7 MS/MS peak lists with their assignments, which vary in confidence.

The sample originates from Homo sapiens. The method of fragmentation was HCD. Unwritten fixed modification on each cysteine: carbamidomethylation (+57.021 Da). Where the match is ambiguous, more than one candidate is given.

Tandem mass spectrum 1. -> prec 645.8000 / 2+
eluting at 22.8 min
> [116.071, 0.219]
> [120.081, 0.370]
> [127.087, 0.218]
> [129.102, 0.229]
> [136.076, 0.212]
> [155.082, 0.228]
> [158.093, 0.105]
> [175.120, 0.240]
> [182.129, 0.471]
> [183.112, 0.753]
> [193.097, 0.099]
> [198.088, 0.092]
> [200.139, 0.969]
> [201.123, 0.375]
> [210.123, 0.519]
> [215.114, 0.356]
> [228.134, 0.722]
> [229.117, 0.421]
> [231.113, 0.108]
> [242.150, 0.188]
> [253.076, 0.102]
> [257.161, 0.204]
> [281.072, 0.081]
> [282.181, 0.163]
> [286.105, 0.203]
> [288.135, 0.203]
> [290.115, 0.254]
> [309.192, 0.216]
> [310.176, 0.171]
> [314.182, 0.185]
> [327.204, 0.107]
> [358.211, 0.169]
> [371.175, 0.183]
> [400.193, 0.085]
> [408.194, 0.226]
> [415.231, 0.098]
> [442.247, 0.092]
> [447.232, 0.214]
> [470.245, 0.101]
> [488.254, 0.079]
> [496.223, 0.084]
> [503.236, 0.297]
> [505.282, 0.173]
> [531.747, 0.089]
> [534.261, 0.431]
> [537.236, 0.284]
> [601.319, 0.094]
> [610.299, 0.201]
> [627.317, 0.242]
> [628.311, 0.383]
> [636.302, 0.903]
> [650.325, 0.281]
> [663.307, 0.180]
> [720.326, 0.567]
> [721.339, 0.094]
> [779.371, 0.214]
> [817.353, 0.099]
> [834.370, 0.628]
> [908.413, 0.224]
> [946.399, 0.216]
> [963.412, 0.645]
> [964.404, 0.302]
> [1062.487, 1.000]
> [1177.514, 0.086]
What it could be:
1. QVVENGESSQGR isolated at M+1, 80%
2. Q[+0.9840]VVENGESSQGR, 10%
A deamidated peptide is hard to tell from a heavier isotope of the unmodified one.
Peak labels (best match): {"1062.487": "y10", "200.139": "a2", "636.302": "precursor-H2O(2+)", "228.134": "b2", "963.412": "y9", "834.370": "y8", "720.326": "y7", "210.123": "b2-H2O", "534.261": "y5", "229.117": "internal VE", "201.123": "internal VE-CO", "215.114": "y2-NH3", "627.317": "b6", "175.120": "y1", "946.399": "y9-NH3", "309.192": "b3-H2O", "447.232": "y4", "663.307": "y6", "310.176": "b3-NH3", "327.204": "b3", "158.093": "y1-NH3", "817.353": "y8-NH3", "531.747": "y10(2+)"}

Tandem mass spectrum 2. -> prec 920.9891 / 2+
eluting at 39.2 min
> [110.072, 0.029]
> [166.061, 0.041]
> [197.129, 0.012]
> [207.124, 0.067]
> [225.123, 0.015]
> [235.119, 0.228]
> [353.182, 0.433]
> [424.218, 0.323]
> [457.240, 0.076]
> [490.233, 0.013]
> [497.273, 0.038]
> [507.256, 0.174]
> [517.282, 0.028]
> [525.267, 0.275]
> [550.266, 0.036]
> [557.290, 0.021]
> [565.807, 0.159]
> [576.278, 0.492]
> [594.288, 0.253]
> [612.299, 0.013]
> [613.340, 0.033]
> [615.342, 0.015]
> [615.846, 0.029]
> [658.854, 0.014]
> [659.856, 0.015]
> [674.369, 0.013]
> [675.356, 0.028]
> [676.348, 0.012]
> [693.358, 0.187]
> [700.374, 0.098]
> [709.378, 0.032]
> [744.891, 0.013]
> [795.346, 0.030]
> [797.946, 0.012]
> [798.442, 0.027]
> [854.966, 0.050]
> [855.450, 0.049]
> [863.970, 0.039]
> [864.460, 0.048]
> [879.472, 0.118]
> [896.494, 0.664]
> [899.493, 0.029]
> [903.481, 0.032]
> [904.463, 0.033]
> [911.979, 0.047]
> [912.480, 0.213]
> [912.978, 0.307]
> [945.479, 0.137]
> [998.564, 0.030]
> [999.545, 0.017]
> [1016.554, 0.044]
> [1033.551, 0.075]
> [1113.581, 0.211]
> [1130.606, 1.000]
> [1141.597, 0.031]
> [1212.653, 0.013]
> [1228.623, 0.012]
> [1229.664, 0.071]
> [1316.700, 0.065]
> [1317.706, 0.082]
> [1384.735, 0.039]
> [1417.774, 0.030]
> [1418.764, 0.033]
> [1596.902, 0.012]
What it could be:
1. [-17.0265]-QLQATSVPHPVSRPLNN, 99%
Mods: cyclisation to pyroglutamate on the N-terminus
Molecular formula: C80H129N25O25
Residues whose order the peaks leave open: Q1-L2, P10-V11, P14-L15
Peak labels: {"1130.606": "y10", "896.494": "y8", "353.182": "b3", "424.218": "b4", "912.978": "precursor-NH3(2+) M+1", "525.267": "b5", "594.288": "b6-H2O", "235.119": "internal PH", "912.480": "precursor-NH3(2+)", "1113.581": "y10-NH3", "693.358": "b7-H2O", "507.256": "b5-H2O", "565.807": "y10(2+)", "945.479": "b9", "879.472": "y8-NH3", "700.374": "y6", "1317.706": "y12 M+1", "457.240": "y4", "1033.551": "y9", "1229.664": "y11", "207.124": "internal PH-CO", "1316.700": "y12", "854.966": "b16(2+)", "911.979": "precursor-H2O(2+)", "1384.735": "b13", "497.273": "a5", "613.340": "y5", "709.378": "y13(2+)", "1141.597": "b11", "110.072": "imm. H", "517.282": "y9(2+)", "557.290": "y10-NH3(2+)", "615.342": "y11(2+)", "225.123": "b2", "658.854": "y12(2+)", "744.891": "y14(2+)", "1212.653": "y11-NH3", "674.369": "internal PHPVSR", "612.299": "b6", "1228.623": "b12", "197.129": "a2", "797.946": "b15(2+)"}

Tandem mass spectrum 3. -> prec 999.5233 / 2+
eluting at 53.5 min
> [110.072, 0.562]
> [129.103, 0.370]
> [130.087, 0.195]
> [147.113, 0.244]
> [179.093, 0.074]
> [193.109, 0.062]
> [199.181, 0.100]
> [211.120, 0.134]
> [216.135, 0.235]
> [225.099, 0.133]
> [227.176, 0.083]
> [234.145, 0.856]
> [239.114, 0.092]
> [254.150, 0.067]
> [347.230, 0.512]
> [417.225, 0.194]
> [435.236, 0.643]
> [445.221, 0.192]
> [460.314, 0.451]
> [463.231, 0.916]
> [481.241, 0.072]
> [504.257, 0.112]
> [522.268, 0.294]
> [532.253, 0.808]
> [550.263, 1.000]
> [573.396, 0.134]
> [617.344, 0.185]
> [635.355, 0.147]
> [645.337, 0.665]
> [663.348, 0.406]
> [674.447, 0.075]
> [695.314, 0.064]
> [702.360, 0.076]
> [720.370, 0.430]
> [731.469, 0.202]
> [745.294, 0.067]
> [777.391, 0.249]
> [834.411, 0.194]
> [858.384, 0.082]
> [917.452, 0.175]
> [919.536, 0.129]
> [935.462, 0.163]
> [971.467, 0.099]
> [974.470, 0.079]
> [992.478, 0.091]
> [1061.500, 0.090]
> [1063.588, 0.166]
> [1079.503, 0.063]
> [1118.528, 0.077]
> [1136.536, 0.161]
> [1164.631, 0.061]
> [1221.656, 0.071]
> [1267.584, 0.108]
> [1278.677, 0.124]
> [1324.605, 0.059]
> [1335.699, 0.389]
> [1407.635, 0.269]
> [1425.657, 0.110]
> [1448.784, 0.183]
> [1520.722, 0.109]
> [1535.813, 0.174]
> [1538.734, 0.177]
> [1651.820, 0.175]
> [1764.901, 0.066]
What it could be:
1. [-17.0265]-QLTHSLGGGTGSGMGTLLLSK, 50%
2. [-17.0265]-QLTHSLGGGTGSGMGTLLISK, 50%
The sequence fits with Ile and with Leu.
Peak labels (best match): {"550.263": "b5", "463.231": "b4", "234.145": "y2", "532.253": "b5-H2O", "645.337": "b6-H2O", "435.236": "a4", "110.072": "imm. H", "347.230": "y3", "460.314": "y4", "720.370": "b7", "663.348": "b6", "1335.699": "y15", "129.103": "y1-H2O", "522.268": "a5", "1407.635": "b16-H2O", "777.391": "b8", "147.113": "y1", "216.135": "y2-H2O", "731.469": "y7", "130.087": "y1-NH3", "834.411": "b9", "445.221": "b4-H2O", "1448.784": "y16", "1538.734": "b17", "917.452": "b10-H2O", "1651.820": "b18", "1535.813": "y17", "1063.588": "y11", "935.462": "b10", "1136.536": "b13", "635.355": "a6", "211.120": "internal TH-CO", "573.396": "y5", "225.099": "internal HS", "919.536": "y9", "1278.677": "y14", "1425.657": "b16", "1520.722": "b17-H2O", "1267.584": "b14", "199.181": "internal LL-CO", "239.114": "internal TH", "992.478": "b11", "1061.500": "b12-H2O", "227.176": "internal LL", "974.470": "b11-H2O", "1118.528": "b13-H2O", "702.360": "b7-H2O", "674.447": "y6", "1221.656": "y13", "1764.901": "b19", "1164.631": "y12", "1324.605": "b15"}

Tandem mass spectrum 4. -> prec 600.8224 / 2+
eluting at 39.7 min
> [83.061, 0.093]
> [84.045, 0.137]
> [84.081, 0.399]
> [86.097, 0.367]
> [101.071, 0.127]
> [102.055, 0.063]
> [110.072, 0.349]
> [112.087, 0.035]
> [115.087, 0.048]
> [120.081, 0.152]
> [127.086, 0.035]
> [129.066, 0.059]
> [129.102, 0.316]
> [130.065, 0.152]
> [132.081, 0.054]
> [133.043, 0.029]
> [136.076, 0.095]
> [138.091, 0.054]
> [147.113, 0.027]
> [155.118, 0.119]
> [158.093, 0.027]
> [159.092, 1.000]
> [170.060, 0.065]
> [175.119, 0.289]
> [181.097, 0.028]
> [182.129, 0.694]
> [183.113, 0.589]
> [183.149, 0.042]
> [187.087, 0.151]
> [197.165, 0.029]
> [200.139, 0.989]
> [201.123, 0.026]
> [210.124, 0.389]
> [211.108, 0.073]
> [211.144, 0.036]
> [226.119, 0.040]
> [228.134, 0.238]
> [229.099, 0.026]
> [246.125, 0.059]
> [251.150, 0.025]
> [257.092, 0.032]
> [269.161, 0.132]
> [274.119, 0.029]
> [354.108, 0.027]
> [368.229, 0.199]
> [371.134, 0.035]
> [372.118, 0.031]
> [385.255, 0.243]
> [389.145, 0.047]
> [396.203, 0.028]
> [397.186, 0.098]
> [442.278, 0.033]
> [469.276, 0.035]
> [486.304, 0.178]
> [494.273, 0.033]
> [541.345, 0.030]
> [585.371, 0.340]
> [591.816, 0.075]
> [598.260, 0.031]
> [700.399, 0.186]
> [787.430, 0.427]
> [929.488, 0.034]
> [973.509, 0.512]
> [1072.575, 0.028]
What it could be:
1. QVWSDVTPLR, 99%
Mods: none
Molecular formula: C54H85N15O16
Residues whose order the peaks leave open: P8-L9
Peak labels: {"159.092": "imm. W", "200.139": "a2", "183.113": "internal VT-H2O", "973.509": "y8", "787.430": "y7", "210.124": "b2-H2O", "86.097": "imm. L/I", "585.371": "y5", "175.119": "y1", "385.255": "y3", "228.134": "b2", "368.229": "y3-NH3", "700.399": "y6", "486.304": "y4", "84.045": "imm. Q-NH3", "101.071": "a1", "397.186": "b3-NH3", "591.816": "precursor-H2O(2+)", "211.108": "b2-NH3", "246.125": "internal WS-CO", "389.145": "internal WSD", "183.149": "internal PL-CO", "211.144": "internal PL", "112.087": "imm. R-NH3", "371.134": "internal WSD-H2O", "469.276": "y4-NH3", "598.260": "b5-H2O", "274.119": "internal WS", "396.203": "b3-H2O", "1072.575": "y9", "158.093": "y1-NH3", "201.123": "internal VT"}

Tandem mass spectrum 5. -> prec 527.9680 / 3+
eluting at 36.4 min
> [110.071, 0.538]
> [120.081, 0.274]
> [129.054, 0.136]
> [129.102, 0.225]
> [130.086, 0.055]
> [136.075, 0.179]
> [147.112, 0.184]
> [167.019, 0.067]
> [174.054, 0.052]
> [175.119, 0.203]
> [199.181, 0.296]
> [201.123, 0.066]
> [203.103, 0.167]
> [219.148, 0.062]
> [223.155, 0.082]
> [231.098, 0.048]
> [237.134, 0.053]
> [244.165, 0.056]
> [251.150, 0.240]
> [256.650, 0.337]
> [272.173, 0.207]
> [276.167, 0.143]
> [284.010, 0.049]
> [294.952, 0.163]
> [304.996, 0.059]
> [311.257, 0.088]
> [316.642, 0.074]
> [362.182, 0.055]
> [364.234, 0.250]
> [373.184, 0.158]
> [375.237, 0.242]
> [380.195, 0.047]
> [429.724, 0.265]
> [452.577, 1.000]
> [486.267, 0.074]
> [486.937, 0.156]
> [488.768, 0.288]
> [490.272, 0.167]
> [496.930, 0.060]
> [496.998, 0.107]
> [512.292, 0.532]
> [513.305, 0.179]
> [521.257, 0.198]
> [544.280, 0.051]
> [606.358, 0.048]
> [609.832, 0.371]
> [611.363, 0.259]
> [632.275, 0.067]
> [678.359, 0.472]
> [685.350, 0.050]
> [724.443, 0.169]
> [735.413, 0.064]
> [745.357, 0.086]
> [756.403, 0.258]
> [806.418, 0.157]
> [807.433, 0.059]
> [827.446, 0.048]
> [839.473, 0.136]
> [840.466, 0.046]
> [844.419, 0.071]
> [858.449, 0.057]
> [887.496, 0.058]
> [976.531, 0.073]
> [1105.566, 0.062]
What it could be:
1. ILHLEHDLVHVTR, 99%
Mods: none
Molecular formula: C71H116N22O19
Residues whose order the peaks leave open: none
Peak labels: {"452.577": "y11(3+)", "110.071": "imm. H", "512.292": "y4", "678.359": "y11(2+)", "609.832": "y10(2+)", "256.650": "y4(2+)", "199.181": "a2", "488.768": "y8(2+)", "429.724": "b7(2+)", "611.363": "y5", "364.234": "b3", "375.237": "y3", "251.150": "internal LH", "175.119": "y1", "724.443": "y6", "490.272": "y12(3+)", "276.167": "y2", "839.473": "y7", "223.155": "internal LH-CO", "486.267": "b8(2+)", "976.531": "y8", "201.123": "internal VT", "1105.566": "y9", "858.449": "b7", "362.182": "internal HLE-H2O", "237.134": "internal VH", "544.280": "y9-H2O(2+)", "606.358": "b5", "380.195": "internal HLE"}

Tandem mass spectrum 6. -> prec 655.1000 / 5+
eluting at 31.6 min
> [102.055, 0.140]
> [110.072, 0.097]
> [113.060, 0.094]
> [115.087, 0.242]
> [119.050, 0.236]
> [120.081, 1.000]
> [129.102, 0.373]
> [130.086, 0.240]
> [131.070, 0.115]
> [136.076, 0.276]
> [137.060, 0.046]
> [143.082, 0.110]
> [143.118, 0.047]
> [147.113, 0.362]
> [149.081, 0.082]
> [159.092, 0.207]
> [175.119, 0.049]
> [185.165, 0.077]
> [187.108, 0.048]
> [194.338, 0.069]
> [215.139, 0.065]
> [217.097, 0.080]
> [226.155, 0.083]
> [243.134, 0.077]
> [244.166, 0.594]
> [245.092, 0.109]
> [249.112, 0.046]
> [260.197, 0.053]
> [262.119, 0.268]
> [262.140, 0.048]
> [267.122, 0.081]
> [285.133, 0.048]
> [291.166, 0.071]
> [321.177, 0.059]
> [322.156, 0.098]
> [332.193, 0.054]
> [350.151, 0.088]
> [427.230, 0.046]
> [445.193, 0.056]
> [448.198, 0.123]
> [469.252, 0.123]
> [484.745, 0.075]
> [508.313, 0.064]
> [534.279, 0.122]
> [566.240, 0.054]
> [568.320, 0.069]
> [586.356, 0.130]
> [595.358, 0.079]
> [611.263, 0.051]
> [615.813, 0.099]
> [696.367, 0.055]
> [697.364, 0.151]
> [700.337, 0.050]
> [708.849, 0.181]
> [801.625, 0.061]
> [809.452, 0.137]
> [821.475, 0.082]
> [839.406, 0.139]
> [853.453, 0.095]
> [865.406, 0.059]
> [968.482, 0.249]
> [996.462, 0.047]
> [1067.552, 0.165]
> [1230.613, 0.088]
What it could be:
1. CVVVDVSHEDPEVQFNWYVDGVEVHNAK isolated at M+1, 50%
2. CVVVDVSHEDPEVQ[+0.9840]FNWYVDGVEVHNAK, 35%
A deamidated peptide is hard to tell from a heavier isotope of the unmodified one.
Peak labels (best match): {"120.081": "imm. F", "129.102": "y1-H2O", "147.113": "y1", "136.076": "imm. Y", "262.119": "internal FN", "968.482": "y9", "130.086": "y1-NH3", "159.092": "imm. W", "708.849": "y12(2+)", "1067.552": "y10", "697.364": "y6", "102.055": "imm. E", "839.406": "y14(2+)", "469.252": "y4", "448.198": "internal FNW", "534.279": "y10(2+)", "615.813": "y11(2+)", "322.156": "internal WY-CO", "110.072": "imm. H", "853.453": "y8", "1230.613": "y11", "350.151": "internal WY", "484.745": "y9(2+)", "568.320": "y5", "332.193": "y3", "611.263": "internal FNWY", "700.337": "y12-NH3(2+)", "187.108": "internal VS", "427.230": "y8(2+)"}

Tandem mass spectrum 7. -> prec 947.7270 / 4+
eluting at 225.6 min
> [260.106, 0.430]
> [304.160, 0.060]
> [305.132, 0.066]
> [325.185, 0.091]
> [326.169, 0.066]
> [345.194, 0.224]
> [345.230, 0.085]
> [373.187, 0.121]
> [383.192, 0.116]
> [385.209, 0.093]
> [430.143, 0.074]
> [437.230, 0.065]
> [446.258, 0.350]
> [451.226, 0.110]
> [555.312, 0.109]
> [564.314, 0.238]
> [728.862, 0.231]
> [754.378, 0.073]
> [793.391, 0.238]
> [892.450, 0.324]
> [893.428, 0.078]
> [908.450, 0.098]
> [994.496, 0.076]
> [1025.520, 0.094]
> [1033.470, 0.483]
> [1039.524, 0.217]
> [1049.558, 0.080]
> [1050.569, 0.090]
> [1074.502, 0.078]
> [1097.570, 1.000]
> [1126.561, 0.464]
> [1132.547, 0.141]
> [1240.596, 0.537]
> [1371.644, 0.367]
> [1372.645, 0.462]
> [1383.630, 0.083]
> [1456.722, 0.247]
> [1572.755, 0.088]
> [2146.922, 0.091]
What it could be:
1. YVYKVLKQVHPDTGISSKAMGIMNSFVNDIFER isolated at M+1, 60%
2. YVYKVLKQ[+0.9840]VHPDTGISSKAMGIMNSFVNDIFER, 30%
A deamidated peptide is hard to tell from a heavier isotope of the unmodified one.
Peak labels (best match): {"1240.596": "y10", "1126.561": "y9", "1372.645": "y11 M+1", "260.106": "internal AMG", "1371.644": "y11", "892.450": "y7", "564.314": "y4", "793.391": "y6", "1039.524": "y8", "373.187": "internal AMGI", "451.226": "y3", "1049.558": "b19-NH3(2+)", "304.160": "y2"}